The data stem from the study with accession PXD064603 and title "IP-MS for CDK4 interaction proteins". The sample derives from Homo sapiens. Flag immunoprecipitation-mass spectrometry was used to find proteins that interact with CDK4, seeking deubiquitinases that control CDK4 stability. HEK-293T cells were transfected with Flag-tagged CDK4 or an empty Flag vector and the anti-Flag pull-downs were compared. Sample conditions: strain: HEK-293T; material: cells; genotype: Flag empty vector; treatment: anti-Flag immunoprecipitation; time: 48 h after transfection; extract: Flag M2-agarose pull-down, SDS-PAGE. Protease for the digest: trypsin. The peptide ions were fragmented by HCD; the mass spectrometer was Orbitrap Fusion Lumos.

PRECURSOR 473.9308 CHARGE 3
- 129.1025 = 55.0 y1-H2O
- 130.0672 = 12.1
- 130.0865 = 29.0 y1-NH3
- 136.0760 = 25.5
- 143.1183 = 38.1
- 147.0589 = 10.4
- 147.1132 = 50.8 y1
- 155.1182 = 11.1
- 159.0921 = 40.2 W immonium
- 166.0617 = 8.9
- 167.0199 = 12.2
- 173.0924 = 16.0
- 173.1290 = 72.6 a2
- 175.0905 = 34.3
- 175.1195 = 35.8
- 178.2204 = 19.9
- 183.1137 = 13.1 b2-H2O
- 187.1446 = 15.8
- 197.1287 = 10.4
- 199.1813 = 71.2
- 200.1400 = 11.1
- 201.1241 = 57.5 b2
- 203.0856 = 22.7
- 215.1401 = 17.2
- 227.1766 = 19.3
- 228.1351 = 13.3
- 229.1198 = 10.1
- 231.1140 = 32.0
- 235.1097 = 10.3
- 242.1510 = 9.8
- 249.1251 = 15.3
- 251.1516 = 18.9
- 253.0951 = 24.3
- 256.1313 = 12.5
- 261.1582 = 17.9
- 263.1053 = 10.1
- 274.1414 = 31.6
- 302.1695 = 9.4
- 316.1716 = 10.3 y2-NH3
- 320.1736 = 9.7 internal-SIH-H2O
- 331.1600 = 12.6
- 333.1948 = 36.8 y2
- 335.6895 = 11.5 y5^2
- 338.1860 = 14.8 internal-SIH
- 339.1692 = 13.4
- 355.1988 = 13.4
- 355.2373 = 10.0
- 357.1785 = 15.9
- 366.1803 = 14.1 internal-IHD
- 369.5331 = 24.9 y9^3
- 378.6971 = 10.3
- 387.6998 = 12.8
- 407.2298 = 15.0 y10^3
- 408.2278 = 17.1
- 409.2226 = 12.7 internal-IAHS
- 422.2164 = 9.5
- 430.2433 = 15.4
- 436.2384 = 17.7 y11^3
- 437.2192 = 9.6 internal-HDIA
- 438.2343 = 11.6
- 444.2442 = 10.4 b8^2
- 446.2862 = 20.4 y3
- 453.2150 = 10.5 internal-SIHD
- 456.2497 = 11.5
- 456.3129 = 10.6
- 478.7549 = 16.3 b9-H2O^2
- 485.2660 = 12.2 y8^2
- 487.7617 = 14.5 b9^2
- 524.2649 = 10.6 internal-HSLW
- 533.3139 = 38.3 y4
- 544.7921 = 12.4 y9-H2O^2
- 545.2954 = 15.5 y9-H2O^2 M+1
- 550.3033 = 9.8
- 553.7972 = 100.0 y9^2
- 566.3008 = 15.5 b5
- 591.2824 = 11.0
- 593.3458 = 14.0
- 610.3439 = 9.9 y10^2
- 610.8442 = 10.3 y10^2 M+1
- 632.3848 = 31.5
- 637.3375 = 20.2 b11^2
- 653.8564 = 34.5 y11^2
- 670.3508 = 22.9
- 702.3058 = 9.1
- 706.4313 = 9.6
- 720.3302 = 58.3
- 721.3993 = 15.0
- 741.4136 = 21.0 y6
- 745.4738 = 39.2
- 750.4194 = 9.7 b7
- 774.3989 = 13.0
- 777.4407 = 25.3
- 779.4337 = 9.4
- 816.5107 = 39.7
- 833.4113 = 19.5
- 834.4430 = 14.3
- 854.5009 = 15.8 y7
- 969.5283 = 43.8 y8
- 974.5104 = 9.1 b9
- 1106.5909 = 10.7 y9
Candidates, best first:
1) LSIHDIAHSLWK 99%
PTMs: none
Formula: C66H102N18O17
Calculated monoisotopic mass: 1418.7670 Da
Mass error: +2.5 ppm
Bonds covered: 11 of 11
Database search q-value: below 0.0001
Protein: Netrin receptor UNC5C (UNC5C, O95185)
Position in protein: 743-754
Species: Homo sapiens
Order taken from the database: none